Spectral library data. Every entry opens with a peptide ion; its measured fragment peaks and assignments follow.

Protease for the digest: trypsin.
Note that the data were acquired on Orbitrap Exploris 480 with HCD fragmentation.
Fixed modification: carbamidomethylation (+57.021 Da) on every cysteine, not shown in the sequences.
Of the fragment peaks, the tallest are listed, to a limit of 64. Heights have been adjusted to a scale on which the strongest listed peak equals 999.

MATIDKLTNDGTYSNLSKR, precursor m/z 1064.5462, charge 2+
111.287 40
118.285 91
118.340 97
118.397 150
129.102 34
175.119 104 y1
203.085 18 b2
244.129 22 int. DK
286.122 47 b3-H2O
304.132 68 b3
330.167 26 int. TID
389.223 18 a4
390.247 29 y3
397.218 46
399.207 35 b4-H2O
417.218 20 b4
514.235 17 b5-H2O
532.244 46 b5
555.288 21
617.375 17 y5
660.338 39 b6
704.400 26 y6
708.322 21
755.412 39 b7-H2O
773.422 103 b7
777.426 17
790.393 28
798.922 97 y14²⁺
805.415 45
856.443 40 y15²⁺
856.933 42
862.440 36
867.465 26 y7
874.476 37 b8
880.452 57
912.981 21 y16²⁺
913.476 26 y16²⁺ iso1
918.437 30
919.455 20
963.493 38 y17²⁺
974.529 19
975.524 69
983.524 26
988.512 19 b9
999.533 30
1000.517 324
1001.559 999
1025.537 211 y9
1042.523 21
1046.543 70
1047.530 155
1050.532 21
1055.551 112 parent-H2O²⁺
1056.036 256 parent-NH3²⁺
1057.016 98
1103.537 84 b10
1140.568 73 y10
1254.610 72 y11
1355.658 176 y12
1468.742 106 y13
1596.844 26 y14
1597.824 26
1711.869 42 y15
1954.978 21
ID confidence: 0.90

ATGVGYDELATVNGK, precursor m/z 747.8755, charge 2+
100.076 40
127.087 26
129.102 347 y1-H2O
129.621 44
129.732 22
136.076 79 imm Y
145.097 133 a2
147.112 32 y1
155.081 61 b2-H2O
157.097 71 int. GV
159.077 26 int. TG
173.092 180 b2
193.097 48 int. GY-CO
204.134 111 y2
212.103 484 b3-H2O
214.118 46 int. VN
221.092 23 int. GY
230.113 173 b3
230.149 28
258.145 35 int. TGV
283.176 89
284.158 26
287.135 22
301.150 43 y3-NH3
301.187 439 a4
311.172 22 b4-H2O
315.166 24 int. TVN
318.177 288 y3
329.182 116 b4
336.120 35 int. GYD
349.188 36
358.210 47 a5
368.192 32 b5-H2O
386.203 49 b5
400.219 22 y4-NH3
417.246 158 y4
518.293 245 y5
521.271 34
531.255 48 b6-H2O
578.244 23
589.331 272 y6
611.303 25
649.281 26
652.828 31 y13-H2O²⁺
702.414 170 y7
712.361 25 y14²⁺
729.409 30
730.375 29
732.317 27
738.871 79 parent-H2O²⁺
750.331 25
775.334 22
813.443 23 y8-H2O
831.455 173 y8
888.409 34 b9-H2O
906.428 22 b9
928.469 24 y9-H2O
946.484 426 y9
1109.547 234 y10
1148.554 53 y11-H2O
1149.549 73 y11-NH3
1166.568 999 y11
1265.634 44 y12
1322.659 135 y13
ID confidence: 0.99

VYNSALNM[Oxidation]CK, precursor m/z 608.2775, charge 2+
101.071 49
102.055 89
110.071 140
127.087 69
129.102 663 y1-H2O
130.086 140 y1-NH3
136.076 999 imm Y
143.118 143
147.113 331 y1
155.081 95
169.133 48
171.113 70
175.119 67
180.102 184
187.144 63
197.128 62
202.082 87 int. NS
215.139 79
235.144 963 a2
246.127 51
258.145 54
261.127 59
263.139 330 b2
276.156 60
278.113 128 int. YN
288.119 64
307.143 90 y2
377.194 104
454.179 115 y3
492.807 55
504.221 79 y4-CH4SO
543.335 95
543.845 52
544.282 172
552.291 105
552.781 63
568.221 257 y4
598.851 277
617.308 89 y5-CH4SO
660.369 57
681.306 312 y5
686.413 249
688.339 81
700.378 75
752.344 234 y6
775.377 145 y7-CH4SO
814.504 100
839.371 349 y7
872.393 76
888.484 51
889.419 285 y8-CH4SO
935.409 52 y8-H2O
936.395 147 y8-NH3
953.417 655 y8
955.405 142
984.614 58
1002.521 62
1003.507 74
1023.535 56
1045.593 62
1052.482 50 y9-CH4SO
1099.463 49 y9-NH3
1103.579 49
1116.485 117 y9
ID confidence: 0.99